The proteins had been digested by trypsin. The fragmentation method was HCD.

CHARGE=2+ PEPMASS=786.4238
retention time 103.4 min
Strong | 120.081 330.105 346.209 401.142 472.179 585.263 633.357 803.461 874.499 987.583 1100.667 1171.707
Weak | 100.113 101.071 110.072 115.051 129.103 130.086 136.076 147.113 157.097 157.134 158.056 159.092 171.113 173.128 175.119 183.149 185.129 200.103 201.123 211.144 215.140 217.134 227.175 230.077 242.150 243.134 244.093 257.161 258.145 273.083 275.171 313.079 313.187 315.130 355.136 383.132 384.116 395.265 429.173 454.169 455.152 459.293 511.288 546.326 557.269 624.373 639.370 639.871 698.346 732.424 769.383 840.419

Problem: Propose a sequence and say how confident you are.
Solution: (carb)-NDGAAILAAVSSIAQK, probability 99%

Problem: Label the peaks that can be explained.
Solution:
y1 147.113
y2 275.171
y3 346.209
y4 459.293
y5 546.326
y6 633.357
y7 732.424
y8 803.461
y9 874.499
y10 987.583
y11 1100.667
y12 1171.707
b1 158.056
b2 273.083
b3 330.105
b4 401.142
b5 472.179
b6 585.263
b7 698.346
b8 769.383
b9 840.419
y1-H2O 129.103
y1-NH3 130.086
y2-H2O 257.161
y2-NH3 258.145
b3-NH3 313.079
b4-H2O 383.132
b4-NH3 384.116
b5-H2O 454.169
b5-NH3 455.152
a6 557.269
AI-CO internal 157.134
AV internal 171.113
SI-CO internal 173.128
AI internal 185.129
AQ internal 200.103
SI internal 201.123
IL internal 227.175
AAV internal 242.150
DGA internal 244.093
IAQ internal 313.187
DGAA internal 315.130
immonium Q 101.071